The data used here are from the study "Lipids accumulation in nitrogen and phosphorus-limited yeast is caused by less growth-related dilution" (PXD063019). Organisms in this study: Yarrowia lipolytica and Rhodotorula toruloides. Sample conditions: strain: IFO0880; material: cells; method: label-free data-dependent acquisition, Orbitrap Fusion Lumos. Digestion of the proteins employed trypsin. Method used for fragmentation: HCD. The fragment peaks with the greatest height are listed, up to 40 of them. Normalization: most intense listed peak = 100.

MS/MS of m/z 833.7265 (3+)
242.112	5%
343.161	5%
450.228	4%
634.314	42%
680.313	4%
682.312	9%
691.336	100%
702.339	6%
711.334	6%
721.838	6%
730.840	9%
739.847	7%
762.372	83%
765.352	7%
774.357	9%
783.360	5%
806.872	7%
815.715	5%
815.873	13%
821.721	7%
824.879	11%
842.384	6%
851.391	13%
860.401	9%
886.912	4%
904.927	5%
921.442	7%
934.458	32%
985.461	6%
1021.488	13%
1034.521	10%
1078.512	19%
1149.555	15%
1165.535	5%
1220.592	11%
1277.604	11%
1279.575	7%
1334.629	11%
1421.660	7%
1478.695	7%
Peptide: ASTTSPHPAAIDAGGSGSTAAGPSTSSR, secure
Elemental formula: C100H163N33O42 | Calculated monoisotopic mass: 2498.1633 Da | Mass error: -2.3 ppm | Bonds covered: 14 of 27 | Protein: BY PROTMAP: gi|342321213|gb|EGU13148.1| Proteophosphoglycan ppg4 [Rhodotorula glutinis ATCC 204091] (FGENESH: predicted gene_12.97, A0A0K3CSB3) | Precursor neutral mass: 2498.158 Da
Marked peaks:
  691.336 y7
  762.372 y8
  634.314 y6
  934.458 y10
  1078.512 y12
  1149.555 b12
  1021.488 y11
  1277.604 b14
  1334.629 b15
  1220.592 b13
  824.879 b19-H2O++
  1034.521 b11
  860.401 b20-H2O++
  682.312 b7
  774.357 b18-H2O++
  730.840 b17-H2O++
  1279.575 y15
  921.442 b10
  739.847 b17++
  1421.660 b16
  1478.695 b17
  711.334 b16++
  702.339 b16-H2O++
  242.112 b3-H2O
  343.161 b4-H2O
  904.927 b21++
  783.360 b18++
  1165.535 y13
  450.228 y4